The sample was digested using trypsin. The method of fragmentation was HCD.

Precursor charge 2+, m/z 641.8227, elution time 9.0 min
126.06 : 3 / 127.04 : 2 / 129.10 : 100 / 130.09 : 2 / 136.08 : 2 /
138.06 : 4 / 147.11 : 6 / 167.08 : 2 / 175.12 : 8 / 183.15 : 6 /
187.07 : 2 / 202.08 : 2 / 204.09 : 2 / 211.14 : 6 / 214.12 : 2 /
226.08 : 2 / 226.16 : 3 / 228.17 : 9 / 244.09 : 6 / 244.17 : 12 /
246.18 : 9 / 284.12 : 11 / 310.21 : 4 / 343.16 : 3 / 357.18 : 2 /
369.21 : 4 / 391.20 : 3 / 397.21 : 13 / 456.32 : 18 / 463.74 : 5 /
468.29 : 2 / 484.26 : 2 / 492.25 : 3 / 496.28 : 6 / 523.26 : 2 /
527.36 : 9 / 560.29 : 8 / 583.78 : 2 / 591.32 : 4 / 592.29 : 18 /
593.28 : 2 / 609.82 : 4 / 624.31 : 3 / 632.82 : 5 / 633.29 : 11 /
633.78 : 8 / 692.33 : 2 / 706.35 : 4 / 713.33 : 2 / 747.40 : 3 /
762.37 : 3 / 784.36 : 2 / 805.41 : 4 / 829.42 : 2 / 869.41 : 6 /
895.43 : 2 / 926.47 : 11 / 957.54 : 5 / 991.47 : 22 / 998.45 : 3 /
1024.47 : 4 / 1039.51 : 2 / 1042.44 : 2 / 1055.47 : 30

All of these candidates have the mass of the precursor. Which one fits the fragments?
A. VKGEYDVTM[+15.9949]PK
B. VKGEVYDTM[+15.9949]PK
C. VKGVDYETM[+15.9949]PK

The answer is VKGEYDVTM[+15.9949]PK, option A. b and y ions matched to peaks: 12 for A, 9 for B and 9 for C.

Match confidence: 98%
Fragment ions: y(1)-H2O at 129.10, y(9) at 1055.47, y(9)-CH4SO at 991.47, y(10)^2+ at 592.29, b(4)-NH3 at 397.21, y(2) at 244.17, b(2) at 228.17, y(10)-CH4SO^2+ at 560.29, y(7) at 869.41, b(2)-NH3 at 211.14, y(1) at 147.11, precursor-H2O^2+ at 632.82, precursor-CH4SO^2+ at 609.82, y(6) at 706.35, y(5) at 591.32, y(7)-CH4SO at 805.41, y(4) at 492.25, y(2)-H2O at 226.16, y(8) at 998.45, y(3) at 391.20, immonium Y at 136.08, y(1)-NH3 at 130.09, y(10)-NH3^2+ at 583.78, b(6) at 692.33